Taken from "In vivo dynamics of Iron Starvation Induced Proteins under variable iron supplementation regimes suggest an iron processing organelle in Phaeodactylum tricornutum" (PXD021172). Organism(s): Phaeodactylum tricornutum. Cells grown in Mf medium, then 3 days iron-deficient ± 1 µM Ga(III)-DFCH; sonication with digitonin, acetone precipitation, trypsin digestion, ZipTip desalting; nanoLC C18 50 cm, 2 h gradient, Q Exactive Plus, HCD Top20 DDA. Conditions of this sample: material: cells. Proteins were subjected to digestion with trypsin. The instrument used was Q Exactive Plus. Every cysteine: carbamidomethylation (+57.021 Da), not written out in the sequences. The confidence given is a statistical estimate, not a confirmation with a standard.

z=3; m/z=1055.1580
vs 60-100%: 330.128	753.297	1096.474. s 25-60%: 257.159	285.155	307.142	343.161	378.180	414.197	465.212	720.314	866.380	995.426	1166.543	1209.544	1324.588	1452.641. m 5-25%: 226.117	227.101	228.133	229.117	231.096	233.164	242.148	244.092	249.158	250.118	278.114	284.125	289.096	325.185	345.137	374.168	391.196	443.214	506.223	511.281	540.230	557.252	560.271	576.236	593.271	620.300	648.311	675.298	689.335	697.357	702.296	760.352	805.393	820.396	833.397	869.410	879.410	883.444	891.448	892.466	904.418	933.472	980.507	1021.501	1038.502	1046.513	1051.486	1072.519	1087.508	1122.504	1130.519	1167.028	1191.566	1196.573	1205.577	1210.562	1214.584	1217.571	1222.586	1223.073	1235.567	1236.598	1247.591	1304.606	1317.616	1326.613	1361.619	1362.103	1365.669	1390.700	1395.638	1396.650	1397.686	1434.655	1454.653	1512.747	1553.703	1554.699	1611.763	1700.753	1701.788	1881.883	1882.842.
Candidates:
1. DVDLNYLASQTDKFTGADLTEICQSACK, probability 99%
Mass error: +1.1 ppm | Explained intensity: 61% | Cleavages seen: 20 of 27 | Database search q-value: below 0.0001 | Measured neutral mass: 3162.452 Da | Residues whose order the peaks leave open: D1-D3, S9-K13, C27-K28
Peak assignments: int LN = 228.13, int DL = 229.12, int TE = 231.10, int GAD = 244.09, int NY-CO = 250.12, int NY = 278.11, int CQ = 289.10, y2 = 307.14, b3 = 330.13, int DLN = 343.16, int QTD = 345.14, y3 = 378.18, int LNY = 391.20, b4 = 443.21, y4 = 465.21, int DLNY = 506.22, b5-NH3 = 540.23, b5 = 557.25, y5-NH3 = 576.24, y5 = 593.27, b6-H2O = 702.30, b6 = 720.31, y6 = 753.30, b7 = 833.40, y7 = 866.38, y8 = 995.43, y9 = 1096.47, y20 2+ = 1130.52, y10-H2O = 1191.57, y10 = 1209.54, y22 2+ = 1222.59, b12-H2O = 1317.62, y11 = 1324.59, y12 = 1395.64, y12 isotope = 1396.65, y13-H2O = 1434.66, y13 = 1452.64, y14 = 1553.70, y14 isotope = 1554.70, y15 = 1700.75